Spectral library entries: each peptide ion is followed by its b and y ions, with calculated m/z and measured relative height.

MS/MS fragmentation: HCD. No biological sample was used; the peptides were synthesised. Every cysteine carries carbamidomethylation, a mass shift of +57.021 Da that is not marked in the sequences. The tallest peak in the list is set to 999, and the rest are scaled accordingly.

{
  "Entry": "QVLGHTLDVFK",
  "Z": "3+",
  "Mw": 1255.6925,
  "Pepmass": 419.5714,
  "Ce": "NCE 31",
  "mz": [147.1128, 515.2900, 458.7480, 722.4083, 294.1812, 228.1343, 393.2496, 508.2766, 430.2372, 621.3607, 341.2183, 268.1530, 916.4887, 197.1284, 564.8242, 636.3464, 482.2665, 859.4672, 555.8007, 311.1840, 147.5943, 864.4574],
  "relInt": [999, 674, 618, 614, 372, 345, 305, 270, 262, 217, 135, 81, 60, 53, 40, 39, 32, 31, 14, 12, 6, 5],
  "annotation": ["y_1", "y_9^2+", "y_8^2+", "y_6", "y_2", "b_2", "y_3", "y_4", "y_7^2+", "y_5", "b_3", "b_5^2+", "y_8", "y_3^2+", "y_10^2+", "b_6", "b_9^2+", "y_7", "b_10^2+", "y_5^2+", "y_2^2+", "b_8"]
}

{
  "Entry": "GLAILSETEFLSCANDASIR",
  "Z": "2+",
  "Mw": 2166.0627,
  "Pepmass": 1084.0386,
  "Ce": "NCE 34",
  "mz": [242.1499, 993.4418, 446.2722, 1253.5942, 175.1190, 1106.5259, 1699.7592, 171.1128, 1483.6846, 355.2340, 906.4098, 1382.6368, 746.3792, 375.2350, 1812.8433, 1612.7272, 675.3420, 1174.6354, 288.2030, 561.2991, 468.3181, 555.3501, 684.3926],
  "relInt": [999, 820, 532, 502, 459, 453, 443, 382, 371, 345, 257, 250, 167, 160, 156, 153, 142, 125, 102, 73, 54, 36, 29],
  "annotation": ["b_3", "y_9", "y_4", "y_11", "y_1", "y_10", "y_15", "b_2", "y_13", "b_4", "y_8", "y_12", "y_7", "y_3", "y_16", "y_14", "y_6", "b_11", "y_2", "y_5", "b_5", "b_6", "b_7"]
}

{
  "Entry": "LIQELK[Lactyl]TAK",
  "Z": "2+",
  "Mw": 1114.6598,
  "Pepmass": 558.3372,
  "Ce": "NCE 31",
  "mz": [889.4989, 761.4404, 147.1128, 227.1754, 632.3978, 319.1976, 519.3137, 218.1499, 484.2766, 355.2340, 445.2531, 1002.5830, 797.4767, 260.1605, 501.7951, 597.3607, 898.5244, 316.7025, 969.5615],
  "relInt": [999, 526, 450, 381, 306, 267, 232, 160, 159, 133, 107, 105, 39, 37, 26, 25, 24, 8, 4],
  "annotation": ["y_7", "y_6", "y_1", "b_2", "y_5", "y_3", "y_4", "y_2", "b_4", "b_3", "y_7^2+", "y_8", "b_6", "y_4^2+", "y_8^2+", "b_5", "b_7", "y_5^2+", "b_8"]
}

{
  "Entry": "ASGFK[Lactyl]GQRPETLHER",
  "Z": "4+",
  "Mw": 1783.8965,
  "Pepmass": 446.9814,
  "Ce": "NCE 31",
  "mz": [611.8180, 711.8760, 474.9198, 441.2205, 441.2274, 159.0764, 221.1139, 175.1190, 785.4102, 523.9426, 583.3073, 542.9498, 408.2144, 519.2780, 304.1616, 328.1797, 881.4476, 389.2073, 571.9604, 411.2070, 216.0979, 302.1594, 346.5211, 813.9210, 565.7831, 310.6556, 655.3522],
  "relInt": [999, 500, 345, 187, 187, 159, 157, 134, 98, 90, 78, 77, 67, 47, 47, 34, 29, 26, 15, 13, 10, 10, 9, 9, 6, 5, 4],
  "annotation": ["y_10^2+", "y_11^2+", "y_11^3+", "y_3", "y_7^2+", "b_2", "y_3^2+", "y_1", "y_12^2+", "y_12^3+", "y_9^2+", "y_13^3+", "y_10^3+", "y_8^2+", "y_2", "y_5^2+", "y_7", "y_9^3+", "y_14^3+", "b_11^3+", "b_3", "b_8^3+", "y_8^3+", "y_13^2+", "b_10^2+", "b_6^2+", "y_5"]
}

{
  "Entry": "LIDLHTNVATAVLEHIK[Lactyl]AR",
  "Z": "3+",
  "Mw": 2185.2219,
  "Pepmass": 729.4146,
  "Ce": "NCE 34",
  "mz": [175.1190, 938.5418, 825.4577, 696.4152, 342.2024, 559.3562, 446.2722, 1037.6102, 348.7112, 1209.6949, 1280.7321, 866.4786, 1108.6473, 227.1754, 1149.6262, 797.9492, 807.4359, 980.5342, 1248.6947, 469.7745, 977.5414, 906.5043, 640.8697, 575.3168, 413.2325, 404.2216, 539.7982, 693.3930, 747.4254, 592.3453, 489.2744, 1490.8213, 246.1561],
  "relInt": [999, 796, 608, 514, 392, 381, 374, 318, 257, 214, 211, 189, 179, 178, 156, 147, 116, 111, 106, 104, 101, 101, 92, 78, 78, 76, 76, 64, 62, 62, 58, 54, 50],
  "annotation": ["y_1", "y_7", "y_6", "y_5", "b_3", "y_4", "y_3", "y_8", "y_5^2+", "y_10", "y_11", "y_15^2+", "y_9", "b_2", "b_11", "y_14^2+", "b_7", "y_17^2+", "b_12", "y_7^2+", "b_9", "b_8", "y_11^2+", "b_11^2+", "y_6^2+", "b_7^2+", "b_10^2+", "b_6", "y_13^2+", "b_5", "b_9^2+", "b_14", "y_2"]
}

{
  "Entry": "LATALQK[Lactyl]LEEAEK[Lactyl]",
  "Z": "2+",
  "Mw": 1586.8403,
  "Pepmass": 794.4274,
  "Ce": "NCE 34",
  "mz": [990.4990, 790.3829, 1118.5576, 1231.6416, 185.1284, 677.2988, 286.1761, 1302.6787, 357.2133, 1403.7264, 470.2973, 616.3245, 559.7824, 798.4720, 1474.7635, 598.3559, 911.5560],
  "relInt": [999, 841, 811, 785, 720, 544, 531, 396, 314, 265, 99, 98, 72, 71, 70, 26, 26],
  "annotation": ["y_7", "y_6", "y_8", "y_9", "b_2", "y_5", "b_3", "y_10", "b_4", "y_11", "b_5", "y_9^2+", "y_8^2+", "b_7", "y_12", "b_6", "b_8"]
}

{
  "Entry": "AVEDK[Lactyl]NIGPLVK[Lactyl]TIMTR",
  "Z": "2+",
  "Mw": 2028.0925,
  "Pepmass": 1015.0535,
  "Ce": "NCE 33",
  "mz": [1187.6816, 1130.6602, 1414.8086, 1300.7657, 821.4550, 175.1190, 621.3389, 407.2071, 171.1128, 729.3414, 615.2985, 920.5234, 842.4254, 1729.9517, 520.2912, 415.1823, 300.1554, 565.8337, 1614.9247, 996.4996, 276.1666],
  "relInt": [999, 304, 187, 167, 147, 128, 90, 74, 64, 55, 55, 50, 49, 38, 27, 26, 24, 23, 20, 19, 18],
  "annotation": ["y_10", "y_9", "y_12", "y_11", "y_6", "y_1", "y_5", "y_3", "b_2", "b_6", "b_5", "y_7", "b_7", "y_14", "y_4", "b_4", "b_3", "y_9^2+", "y_13", "b_9", "y_2"]
}

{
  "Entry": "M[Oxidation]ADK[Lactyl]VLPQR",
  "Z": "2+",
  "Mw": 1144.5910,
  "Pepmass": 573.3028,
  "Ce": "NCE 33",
  "mz": [400.2303, 513.3143, 612.3828, 927.5258, 812.4988, 175.1190, 219.0798, 534.2228, 998.5629, 334.1067, 633.2913, 303.1775, 746.3753, 486.2469, 406.7531, 464.2665, 317.1493],
  "relInt": [999, 618, 477, 462, 324, 271, 203, 200, 148, 123, 98, 41, 29, 24, 14, 5, 4],
  "annotation": ["y_3", "y_4", "y_5", "y_7", "y_6", "y_1", "b_2", "b_4", "y_8", "b_3", "b_5", "y_2", "b_6", "b_8^2+", "y_6^2+", "y_7^2+", "b_5^2+"]
}